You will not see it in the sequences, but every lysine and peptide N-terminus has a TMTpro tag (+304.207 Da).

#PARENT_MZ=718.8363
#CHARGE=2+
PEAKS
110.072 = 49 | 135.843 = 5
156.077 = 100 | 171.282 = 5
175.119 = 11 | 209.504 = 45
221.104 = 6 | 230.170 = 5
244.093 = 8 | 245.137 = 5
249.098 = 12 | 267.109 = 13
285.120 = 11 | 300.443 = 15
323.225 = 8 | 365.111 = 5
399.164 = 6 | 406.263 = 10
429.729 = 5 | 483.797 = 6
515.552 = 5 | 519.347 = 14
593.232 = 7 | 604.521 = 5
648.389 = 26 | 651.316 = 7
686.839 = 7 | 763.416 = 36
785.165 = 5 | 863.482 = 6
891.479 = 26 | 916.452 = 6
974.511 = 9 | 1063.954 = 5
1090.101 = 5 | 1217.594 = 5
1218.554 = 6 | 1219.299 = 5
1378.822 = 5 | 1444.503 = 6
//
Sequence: TLEDQM(ox)NEH
Estimated probability: 0.99
Modified residues: oxidation on M6
Formula: C52[13C]7H94N14[15N]2O23S
Calculated mass: 1435.6574 Da
Explained intensity: 62%
Cleavages seen: 8 of 8
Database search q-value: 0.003
Protein's organism: Homo sapiens
Precursor neutral mass: 1435.658 Da
Marked peaks:
110.072,immonium H
156.077,y1
244.093,int(DQ)
267.109,y2-18
285.120,y2
399.164,y3
406.263,b1
519.347,b2
648.389,b3
686.839,parent-64^2
763.416,b4
863.482,a5
891.479,b5
974.511,b6-64
1217.594,b8-64

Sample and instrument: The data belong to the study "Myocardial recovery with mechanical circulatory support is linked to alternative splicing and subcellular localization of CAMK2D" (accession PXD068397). Sampled organism(s): Homo sapiens. The digestion used trypsin. Acquisition was done on Q Exactive HF-X. Where isotope peaks gave a fragment's charge, it was converted to its singly charged m/z.